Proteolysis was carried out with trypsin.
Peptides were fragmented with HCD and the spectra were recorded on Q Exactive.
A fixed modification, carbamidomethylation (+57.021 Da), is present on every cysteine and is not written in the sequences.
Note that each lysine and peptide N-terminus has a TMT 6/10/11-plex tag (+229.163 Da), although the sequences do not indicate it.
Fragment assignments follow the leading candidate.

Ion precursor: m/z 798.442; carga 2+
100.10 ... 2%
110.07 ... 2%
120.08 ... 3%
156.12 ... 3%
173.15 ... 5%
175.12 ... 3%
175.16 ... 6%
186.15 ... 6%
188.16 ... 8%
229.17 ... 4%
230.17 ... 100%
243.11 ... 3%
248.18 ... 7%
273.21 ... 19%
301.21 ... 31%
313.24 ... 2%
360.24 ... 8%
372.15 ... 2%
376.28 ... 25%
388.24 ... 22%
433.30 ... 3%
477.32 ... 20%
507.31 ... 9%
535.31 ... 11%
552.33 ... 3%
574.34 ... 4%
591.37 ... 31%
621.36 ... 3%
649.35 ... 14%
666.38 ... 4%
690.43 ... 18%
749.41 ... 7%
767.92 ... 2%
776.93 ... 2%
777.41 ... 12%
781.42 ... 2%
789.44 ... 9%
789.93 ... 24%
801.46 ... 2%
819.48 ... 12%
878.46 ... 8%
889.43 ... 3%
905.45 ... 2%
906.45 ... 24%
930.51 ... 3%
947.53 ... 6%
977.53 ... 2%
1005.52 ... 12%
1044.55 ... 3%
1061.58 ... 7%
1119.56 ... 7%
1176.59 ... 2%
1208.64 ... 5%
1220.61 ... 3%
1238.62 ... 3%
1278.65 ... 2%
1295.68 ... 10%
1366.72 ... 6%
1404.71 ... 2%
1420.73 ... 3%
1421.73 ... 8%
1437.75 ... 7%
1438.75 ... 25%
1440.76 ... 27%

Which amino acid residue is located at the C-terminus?
K = lysine.

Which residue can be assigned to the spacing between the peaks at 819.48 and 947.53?
Observed difference: 128.05. Matching residue: glutamine (Q). Residue mass: 128.06.

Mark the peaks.
imm F: 120.08
tag ion: 230.17
internal-NQ: 243.11
a1: 273.21
b1: 301.21
a2: 360.24
internal-NQE: 372.15
y1: 376.28
b2: 388.24
y2: 477.32
a3: 507.31
b3: 535.31
y3-NH3: 574.34
y3: 591.37
a4: 621.36
b4: 649.35
y4: 690.43
a5: 749.41
b5: 777.41
p-H2O++: 789.44
p-NH3++: 789.93
y5-H2O: 801.46
y5: 819.48
a6: 878.46
b6-NH3: 889.43
b6: 906.45
y6-NH3: 930.51
y6: 947.53
a7: 977.53
b7: 1005.52
y7-NH3: 1044.55
y7: 1061.58
b8: 1119.56
y8: 1208.64
b9: 1220.61
y9-NH3: 1278.65
y9: 1295.68

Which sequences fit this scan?
ASFNQEVNTK
Confidence in the match: 99%

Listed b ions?
b1, b2, b3, b4, b5, b6, b7, b8 and b9.

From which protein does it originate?
Flotillin (FLOT2, A0A669EI45), residues 259 to 268.

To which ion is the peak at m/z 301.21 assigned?
mz=301.21; ion=b1; description=the first residue (A), charge 1+